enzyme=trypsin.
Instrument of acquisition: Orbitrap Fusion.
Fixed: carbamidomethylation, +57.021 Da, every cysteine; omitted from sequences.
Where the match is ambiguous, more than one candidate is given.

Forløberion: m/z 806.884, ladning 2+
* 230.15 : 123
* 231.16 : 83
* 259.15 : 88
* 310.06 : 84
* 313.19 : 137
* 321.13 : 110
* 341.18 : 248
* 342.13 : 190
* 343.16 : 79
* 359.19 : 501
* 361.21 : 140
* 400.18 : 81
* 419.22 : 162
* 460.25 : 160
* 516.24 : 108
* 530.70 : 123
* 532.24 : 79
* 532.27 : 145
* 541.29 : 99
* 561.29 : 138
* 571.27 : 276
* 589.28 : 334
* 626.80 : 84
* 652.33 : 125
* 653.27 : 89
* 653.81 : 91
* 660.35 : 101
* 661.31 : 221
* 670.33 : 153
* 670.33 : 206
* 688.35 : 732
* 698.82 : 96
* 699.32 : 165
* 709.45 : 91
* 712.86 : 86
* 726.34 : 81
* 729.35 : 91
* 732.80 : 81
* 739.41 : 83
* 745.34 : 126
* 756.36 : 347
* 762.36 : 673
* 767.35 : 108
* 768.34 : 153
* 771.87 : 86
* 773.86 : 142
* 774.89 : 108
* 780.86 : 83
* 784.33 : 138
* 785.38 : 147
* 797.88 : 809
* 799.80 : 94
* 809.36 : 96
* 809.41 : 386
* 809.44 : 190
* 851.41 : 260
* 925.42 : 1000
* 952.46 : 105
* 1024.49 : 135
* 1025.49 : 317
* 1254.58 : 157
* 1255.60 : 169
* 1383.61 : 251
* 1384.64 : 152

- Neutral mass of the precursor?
  Subtract 1.00728 from the m/z and multiply the result by 2: 1611.753 Da.

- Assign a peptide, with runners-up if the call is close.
  TKETEVYTENGVDK, probability 99%

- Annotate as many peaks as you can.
  - y8, 925.42
- parent-H2O^2, 797.88
- b6, 688.35
- y7, 762.36
- b3, 359.19
- y13^2, 756.36
- b5, 589.28
- b5-H2O, 571.27
- b7, 851.41
- y12, 1383.61
- b3-H2O, 341.18
- y6, 661.31
- b6-H2O, 670.33
- b4, 460.25
- y11, 1254.58
- y5, 532.27
- y3, 361.21
- a5, 561.29
- y9, 1024.49
- y7-NH3, 745.34
- b2, 230.15
- b8, 952.46
- a6, 660.35
- b11^2, 626.80

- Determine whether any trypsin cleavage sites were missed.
  The peptide has 1, after K2.